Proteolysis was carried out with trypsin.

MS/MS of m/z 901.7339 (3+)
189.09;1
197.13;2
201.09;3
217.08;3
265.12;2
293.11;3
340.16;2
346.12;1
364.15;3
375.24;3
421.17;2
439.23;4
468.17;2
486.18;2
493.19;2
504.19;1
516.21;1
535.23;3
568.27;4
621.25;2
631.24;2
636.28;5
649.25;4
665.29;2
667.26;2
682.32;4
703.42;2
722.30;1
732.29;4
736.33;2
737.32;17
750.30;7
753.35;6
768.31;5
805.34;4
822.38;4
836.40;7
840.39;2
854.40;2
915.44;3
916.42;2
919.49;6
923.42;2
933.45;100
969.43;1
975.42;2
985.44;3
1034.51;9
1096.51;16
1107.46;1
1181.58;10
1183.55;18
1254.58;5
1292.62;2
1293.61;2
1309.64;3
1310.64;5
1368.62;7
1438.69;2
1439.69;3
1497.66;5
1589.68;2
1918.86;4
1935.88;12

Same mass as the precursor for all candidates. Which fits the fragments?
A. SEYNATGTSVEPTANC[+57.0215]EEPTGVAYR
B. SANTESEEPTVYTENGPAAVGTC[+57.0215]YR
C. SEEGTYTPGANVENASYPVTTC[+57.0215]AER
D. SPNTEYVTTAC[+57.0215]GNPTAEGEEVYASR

Best fit: C
How many b and y ions match? 1 for A, 0 for B, 17 for C and 0 for D.

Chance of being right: 99%
Fragment annotation: 189.09 -> a_2, 197.13 -> int PV, 201.09 -> int AE, 217.08 -> b_2, 265.12 -> int TY, 340.16 -> int PGAN, 346.12 -> b_3, 439.23 -> int PGANV, 486.18 -> b_5-H2O, 504.19 -> b_5, 535.23 -> y_4, 568.27 -> int PGANVE, 636.28 -> y_5, 649.25 -> b_6-H2O, 667.26 -> b_6, 737.32 -> y_6, 750.30 -> b_7-H2O, 768.31 -> b_7, 836.40 -> y_7, 915.44 -> y_8-H2O, 916.42 -> y_8-NH3, 933.45 -> y_8, 1096.51 -> y_9, 1107.46 -> b_11, 1183.55 -> y_10, 1254.58 -> y_11, 1368.62 -> y_12, 1497.66 -> y_13, 1589.68 -> b_16-H2O, 1918.86 -> y_18-NH3, 1935.88 -> y_18